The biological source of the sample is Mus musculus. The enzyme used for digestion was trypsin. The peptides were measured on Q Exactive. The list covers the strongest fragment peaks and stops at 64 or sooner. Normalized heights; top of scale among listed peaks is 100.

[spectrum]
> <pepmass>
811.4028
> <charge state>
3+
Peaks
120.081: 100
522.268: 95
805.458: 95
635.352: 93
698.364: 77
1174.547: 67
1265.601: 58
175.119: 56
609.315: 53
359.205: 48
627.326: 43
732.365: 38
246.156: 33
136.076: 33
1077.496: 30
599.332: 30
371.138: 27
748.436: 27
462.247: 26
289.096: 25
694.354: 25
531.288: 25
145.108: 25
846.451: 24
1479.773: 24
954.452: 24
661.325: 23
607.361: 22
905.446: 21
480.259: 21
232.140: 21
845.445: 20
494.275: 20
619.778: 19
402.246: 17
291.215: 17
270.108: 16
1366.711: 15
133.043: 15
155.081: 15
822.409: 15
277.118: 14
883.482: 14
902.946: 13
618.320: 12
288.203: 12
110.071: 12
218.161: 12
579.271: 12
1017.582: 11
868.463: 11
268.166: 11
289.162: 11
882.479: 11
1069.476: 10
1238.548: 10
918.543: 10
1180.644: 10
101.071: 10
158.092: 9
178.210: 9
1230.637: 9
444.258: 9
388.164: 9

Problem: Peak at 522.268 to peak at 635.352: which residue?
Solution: The residue mass of leucine or isoleucine (L/I) is 113.084, which matches the gap of 113.084.

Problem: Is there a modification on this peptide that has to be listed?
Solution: Yes, specifically an iTRAQ 4-plex tag on the N-terminus and oxidation on M13.

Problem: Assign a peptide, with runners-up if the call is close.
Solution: (itraq4)-VDYLLGLFEPGDM(ox)QYELNR
Estimated probability: 98%

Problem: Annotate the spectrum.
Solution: imm. Q at 101.07, imm. F at 120.08, imm. Y at 136.08, whole tag at 145.11, int PG at 155.08, y1-NH3 at 158.09, y1 at 175.12, int PGD at 270.11, int FE at 277.12, y2 at 289.16, b2 at 359.21, y3 at 402.25, a3 at 494.28, b3 at 522.27, y4 at 531.29, a4 at 607.36, y10 2+ at 619.78, b4 at 635.35, y5 at 694.35, b5 at 748.44, b6 at 805.46, y6 at 822.41, y7-CH4SO at 905.45, b7 at 918.54, y9-CH4SO at 1077.50, y10-CH4SO at 1174.55, y10 at 1238.55

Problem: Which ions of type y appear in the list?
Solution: y1, y2, y3, y4, y5, y6 and y10.

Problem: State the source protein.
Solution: Alkaline phosphatase, tissue-nonspecific isozyme (Alpl, P09242), residues 283 to 301 (shared; other genes: 1).

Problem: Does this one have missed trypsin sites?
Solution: Missed cleavages: none.